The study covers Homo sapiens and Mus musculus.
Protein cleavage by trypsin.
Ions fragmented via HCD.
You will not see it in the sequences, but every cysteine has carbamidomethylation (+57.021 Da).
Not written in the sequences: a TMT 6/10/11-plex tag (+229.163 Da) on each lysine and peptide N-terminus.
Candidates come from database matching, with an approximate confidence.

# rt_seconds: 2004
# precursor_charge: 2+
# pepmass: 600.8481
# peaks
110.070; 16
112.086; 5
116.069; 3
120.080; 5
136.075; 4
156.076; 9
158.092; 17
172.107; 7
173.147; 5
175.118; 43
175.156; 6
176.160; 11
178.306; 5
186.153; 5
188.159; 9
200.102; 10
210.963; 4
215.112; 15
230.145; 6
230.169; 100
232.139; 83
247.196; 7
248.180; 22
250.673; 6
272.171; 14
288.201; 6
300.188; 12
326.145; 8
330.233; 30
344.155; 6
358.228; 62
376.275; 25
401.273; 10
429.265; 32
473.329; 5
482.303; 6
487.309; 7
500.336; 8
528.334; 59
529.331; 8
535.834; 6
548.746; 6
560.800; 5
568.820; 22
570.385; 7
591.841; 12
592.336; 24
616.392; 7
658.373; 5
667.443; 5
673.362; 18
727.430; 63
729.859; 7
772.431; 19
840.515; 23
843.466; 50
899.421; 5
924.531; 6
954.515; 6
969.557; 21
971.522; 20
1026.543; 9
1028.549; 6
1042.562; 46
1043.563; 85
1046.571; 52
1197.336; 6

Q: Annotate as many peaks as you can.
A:
175.118,y1
232.139,y2
673.362,y6
772.431,y7
843.466,y8
358.228,b1
429.265,b2
528.334,b3
727.430,b5
840.515,b6
969.557,b7
158.092,y1-NH3
215.112,y2-NH3
344.155,y3-NH3
330.233,a1
401.273,a2
500.336,a3
591.841,p-H2O^2
592.336,p-NH3^2
172.107,int. AQ-CO
200.102,int. AQ
112.086,immonium R-NH3
230.169,whole tag

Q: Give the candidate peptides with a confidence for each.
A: QAVAQLEGR (confidence 0.99)

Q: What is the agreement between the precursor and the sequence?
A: Against the calculated m/z of 600.8485, the error is -0.7 ppm.

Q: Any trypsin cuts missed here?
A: It has none.